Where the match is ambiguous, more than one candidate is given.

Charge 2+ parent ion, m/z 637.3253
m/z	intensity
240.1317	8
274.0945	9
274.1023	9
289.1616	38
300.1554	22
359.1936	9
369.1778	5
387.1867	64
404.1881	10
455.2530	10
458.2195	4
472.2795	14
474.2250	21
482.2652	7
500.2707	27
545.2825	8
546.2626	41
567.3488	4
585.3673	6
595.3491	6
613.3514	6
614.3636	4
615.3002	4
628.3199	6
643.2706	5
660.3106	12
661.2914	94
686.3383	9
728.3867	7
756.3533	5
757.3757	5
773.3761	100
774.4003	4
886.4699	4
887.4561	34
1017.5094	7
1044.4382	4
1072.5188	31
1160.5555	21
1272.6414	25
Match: LSGELLDAAN(+0.98)NR (probable, 95%)
Mods: deamidation on N10; Chemical formula: C52H88N16O21; Precursor error: +4.0 ppm; Matched intensity: 61%; Cleavages seen: 7 of 11; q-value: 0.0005; Source protein: Small ribosomal subunit protein uS7 (rpsG, Q57CQ4); Organism: Brucella abortus
Fragment assignments: y2 +NR at 289.1616, y3 +N(+0.98) at 404.1881, y5 +AA at 546.2626, y6 +D at 661.2914, y8 +LL at 887.4561, y11 +SGE at 1160.5555, b4 at 387.1867, b5 +L at 500.2707, b6 +L at 613.3514, b7 +D at 728.3867, b3-H2O at 240.1317, b4-H2O at 369.1778, b5-H2O at 482.2652, b6-H2O at 595.3491, a4 at 359.1936, a5 at 472.2795, parent-H2O++ at 628.3199, internal-SGE at 274.1023, internal-GEL at 300.1554

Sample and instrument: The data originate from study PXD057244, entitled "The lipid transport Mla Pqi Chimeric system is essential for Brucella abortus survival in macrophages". The sample originates from Brucella abortus. Protease used: trypsin. Recorded on timsTOF Pro.